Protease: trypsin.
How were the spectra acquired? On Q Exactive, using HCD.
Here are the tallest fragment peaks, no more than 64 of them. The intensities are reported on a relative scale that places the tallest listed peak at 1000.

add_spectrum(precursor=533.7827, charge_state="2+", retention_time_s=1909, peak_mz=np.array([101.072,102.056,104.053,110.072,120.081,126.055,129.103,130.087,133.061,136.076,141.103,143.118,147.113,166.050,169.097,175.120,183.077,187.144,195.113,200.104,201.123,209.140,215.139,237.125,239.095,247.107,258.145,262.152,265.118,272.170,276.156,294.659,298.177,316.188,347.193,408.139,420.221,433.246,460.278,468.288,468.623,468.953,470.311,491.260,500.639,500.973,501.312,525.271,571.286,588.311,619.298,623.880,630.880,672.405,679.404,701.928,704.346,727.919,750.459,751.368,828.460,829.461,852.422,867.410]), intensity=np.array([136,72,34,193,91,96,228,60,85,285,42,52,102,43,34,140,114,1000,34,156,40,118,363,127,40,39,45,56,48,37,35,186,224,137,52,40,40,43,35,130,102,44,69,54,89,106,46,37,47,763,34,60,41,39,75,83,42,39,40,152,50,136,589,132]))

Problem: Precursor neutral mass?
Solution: From (m/z − 1.00728) × 2 we get 1065.551 Da.

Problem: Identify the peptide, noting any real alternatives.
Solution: {"TITYPASTGR": "99%"}

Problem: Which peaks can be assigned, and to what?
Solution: 187.144: a2 | 588.311: y6 | 852.422: y8 | 215.139: b2 | 136.076: imm. Y | 298.177: b3-H2O | 294.659: y6^2+ | 751.368: y7 | 175.120: y1 | 316.188: b3 | 237.125: y5-H2O^2+ | 491.260: y5 | 265.118: internal TY | 571.286: y6-NH3 | 141.103: internal PA-CO | 420.221: y4 | 247.107: internal TY-H2O | 525.271: p-NH3^2+ | 169.097: internal PA

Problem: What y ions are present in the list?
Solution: y1, y4, y5, y6, y7 and y8.

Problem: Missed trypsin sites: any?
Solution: Zero missed sites.

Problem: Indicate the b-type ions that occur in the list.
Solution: b2 and b3.